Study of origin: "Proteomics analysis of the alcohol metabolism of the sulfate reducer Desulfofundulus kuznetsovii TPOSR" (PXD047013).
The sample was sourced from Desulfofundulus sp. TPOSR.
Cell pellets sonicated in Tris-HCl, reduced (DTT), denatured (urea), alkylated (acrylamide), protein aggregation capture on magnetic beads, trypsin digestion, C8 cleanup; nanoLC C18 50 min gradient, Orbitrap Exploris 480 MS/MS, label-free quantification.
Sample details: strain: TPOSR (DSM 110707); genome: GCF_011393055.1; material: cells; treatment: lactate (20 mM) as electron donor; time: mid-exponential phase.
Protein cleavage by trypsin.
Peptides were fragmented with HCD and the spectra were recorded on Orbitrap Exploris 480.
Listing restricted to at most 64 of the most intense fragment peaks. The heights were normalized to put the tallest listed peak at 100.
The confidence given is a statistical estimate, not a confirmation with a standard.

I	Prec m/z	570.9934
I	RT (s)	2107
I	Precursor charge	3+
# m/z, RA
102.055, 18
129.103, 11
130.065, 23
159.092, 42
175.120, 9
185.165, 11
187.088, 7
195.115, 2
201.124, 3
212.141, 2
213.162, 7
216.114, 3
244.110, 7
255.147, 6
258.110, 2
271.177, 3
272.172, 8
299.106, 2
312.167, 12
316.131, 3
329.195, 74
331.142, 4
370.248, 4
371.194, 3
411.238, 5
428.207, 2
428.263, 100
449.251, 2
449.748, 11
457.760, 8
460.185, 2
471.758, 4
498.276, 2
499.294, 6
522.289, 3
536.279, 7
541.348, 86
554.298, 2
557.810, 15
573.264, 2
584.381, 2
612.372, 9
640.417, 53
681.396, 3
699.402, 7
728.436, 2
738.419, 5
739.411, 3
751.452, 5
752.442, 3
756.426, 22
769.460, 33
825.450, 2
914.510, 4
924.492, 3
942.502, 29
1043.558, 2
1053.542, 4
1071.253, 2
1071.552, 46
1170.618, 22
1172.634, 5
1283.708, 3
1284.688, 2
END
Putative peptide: KLQELSGWEVLVGPR, 0.99
Monoisotopic mass: 1709.9465 Da; Backbone bonds with an ion: 12 of 14; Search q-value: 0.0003; From protein: CO-methylating acetyl-CoA synthase corrinoid iron-sulfur protein large subunit (SAMN02745219_00979, A0A1M6DNA6); Protein positions: 416-430; Specificity: one end was not made by the enzyme
Peak identities:
ion	m/z
y4	428.263
y5	541.348
y3	329.195
y6	640.417
b9	1071.552
imm(W)	159.092
y7	769.460
b8	942.502
b7	756.426
b10	1170.618
imm(E)	102.055
y3-NH3	312.167
VL-CO internal	185.165
y1	175.120
b5	612.372
y2	272.172
b9++	536.279
b6	699.402
VL internal	213.162
GW internal	244.110
b4	499.294
y2-NH3	255.147
y4-NH3	411.238
y7-H2O	751.452
b7-H2O	738.419
a8	914.510
b8++	471.758
b9-H2O	1053.542
b3	370.248
SGW internal	331.142
GW-CO internal	216.114
WE internal	316.131
b6-H2O	681.396
LQE internal	371.194
b8-H2O	924.492
y5++	271.177
b11	1283.708
LS internal	201.124
SGWE internal	460.185
a7	728.436
y9-NH3++	498.276
a9	1043.558
QE internal	258.110
a5	584.381